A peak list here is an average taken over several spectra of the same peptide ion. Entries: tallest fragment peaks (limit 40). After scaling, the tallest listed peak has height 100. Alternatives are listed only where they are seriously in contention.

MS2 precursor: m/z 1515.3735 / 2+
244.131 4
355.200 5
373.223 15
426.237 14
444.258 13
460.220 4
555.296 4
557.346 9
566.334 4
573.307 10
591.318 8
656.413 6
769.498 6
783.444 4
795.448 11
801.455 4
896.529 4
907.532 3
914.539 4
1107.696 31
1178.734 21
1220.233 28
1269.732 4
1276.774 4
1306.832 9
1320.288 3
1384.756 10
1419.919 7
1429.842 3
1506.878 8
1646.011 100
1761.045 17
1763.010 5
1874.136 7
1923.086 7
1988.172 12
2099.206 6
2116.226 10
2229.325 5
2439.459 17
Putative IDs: {"TAAFSLPLLQNLDPELKAPQILVLAPTR": "almost certain, 99%"}
Chemical formula: C140H233N35O39 | Calculated monoisotopic mass: 3028.7325 Da | Matched intensity: 90% | Bonds covered: 19 of 27 | Protein's organism: Escherichia coli | Order not fixed by the main ion series: T1-A3, P7-L8, P14-E15, P19-I21, P26-R28
Explained peaks: 244.13 -> b3; 373.22 -> y3; 444.26 -> y4; 460.22 -> b5-H2O; 557.35 -> y5; 566.33 -> int PLLQN; 573.31 -> b6-H2O; 591.32 -> b6; 656.41 -> y6; 769.50 -> y7; 783.44 -> b8-H2O; 801.46 -> b8; 896.53 -> b9-H2O; 914.54 -> b9; 1107.70 -> y10; 1178.73 -> y11; 1220.23 -> y22 2+; 1269.73 -> b12; 1276.77 -> y23 2+; 1306.83 -> y12; 1320.29 -> y24 2+; 1384.76 -> b13; 1419.92 -> y13; 1506.88 -> p-NH3 2+; 1646.01 -> y15; 1761.05 -> y16; 1874.14 -> y17; 1923.09 -> b18; 1988.17 -> y18; 2099.21 -> y19-NH3; 2116.23 -> y19; 2229.33 -> y20; 2439.46 -> y22

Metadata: Sample from Escherichia coli. Fragmentation mode: HCD.